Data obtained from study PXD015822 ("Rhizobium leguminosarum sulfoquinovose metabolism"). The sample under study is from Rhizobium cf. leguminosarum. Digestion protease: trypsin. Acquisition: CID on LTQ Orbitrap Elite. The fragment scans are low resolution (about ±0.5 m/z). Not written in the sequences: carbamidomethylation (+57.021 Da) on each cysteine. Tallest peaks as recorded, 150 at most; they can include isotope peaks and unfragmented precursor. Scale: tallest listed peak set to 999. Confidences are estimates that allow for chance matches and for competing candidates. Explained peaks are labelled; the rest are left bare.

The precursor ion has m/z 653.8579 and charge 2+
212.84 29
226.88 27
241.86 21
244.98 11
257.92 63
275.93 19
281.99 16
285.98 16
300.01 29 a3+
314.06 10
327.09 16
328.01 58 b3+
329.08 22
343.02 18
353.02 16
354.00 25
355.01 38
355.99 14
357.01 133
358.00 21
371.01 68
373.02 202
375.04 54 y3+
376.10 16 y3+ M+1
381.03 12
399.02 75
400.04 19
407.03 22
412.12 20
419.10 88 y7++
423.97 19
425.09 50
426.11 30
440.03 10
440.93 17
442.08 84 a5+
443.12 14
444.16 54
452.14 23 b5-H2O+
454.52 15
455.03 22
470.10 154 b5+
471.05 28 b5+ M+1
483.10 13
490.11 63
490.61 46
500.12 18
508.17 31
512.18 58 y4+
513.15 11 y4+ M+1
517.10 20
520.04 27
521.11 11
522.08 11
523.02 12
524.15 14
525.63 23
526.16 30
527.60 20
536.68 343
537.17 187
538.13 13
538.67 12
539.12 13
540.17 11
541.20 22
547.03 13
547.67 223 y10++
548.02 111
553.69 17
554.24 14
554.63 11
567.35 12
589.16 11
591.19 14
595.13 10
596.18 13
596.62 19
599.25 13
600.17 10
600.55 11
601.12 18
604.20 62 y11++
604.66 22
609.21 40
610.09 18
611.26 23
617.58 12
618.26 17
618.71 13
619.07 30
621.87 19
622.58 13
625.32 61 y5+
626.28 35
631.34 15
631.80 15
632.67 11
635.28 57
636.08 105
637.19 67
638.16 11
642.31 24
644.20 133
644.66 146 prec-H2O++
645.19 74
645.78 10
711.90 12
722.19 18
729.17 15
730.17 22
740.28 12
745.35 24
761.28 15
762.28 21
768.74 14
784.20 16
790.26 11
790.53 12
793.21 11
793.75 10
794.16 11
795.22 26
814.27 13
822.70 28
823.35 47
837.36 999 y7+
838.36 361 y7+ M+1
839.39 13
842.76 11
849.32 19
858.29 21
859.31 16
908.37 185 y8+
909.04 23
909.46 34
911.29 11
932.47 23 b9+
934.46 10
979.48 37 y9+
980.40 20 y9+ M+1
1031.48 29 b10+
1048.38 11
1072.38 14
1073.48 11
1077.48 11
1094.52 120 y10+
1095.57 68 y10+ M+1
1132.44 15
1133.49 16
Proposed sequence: VLDAAPDLHVTR
Match confidence: very strong
Alternatives: none found
Mods: none
Molecular formula: C57H95N17O18
Matched intensity: 44%
Backbone bonds with an ion: 9 of 11
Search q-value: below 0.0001
Neutral mass: 1305.701 Da
Order taken from the database: P6-D7, T11-R12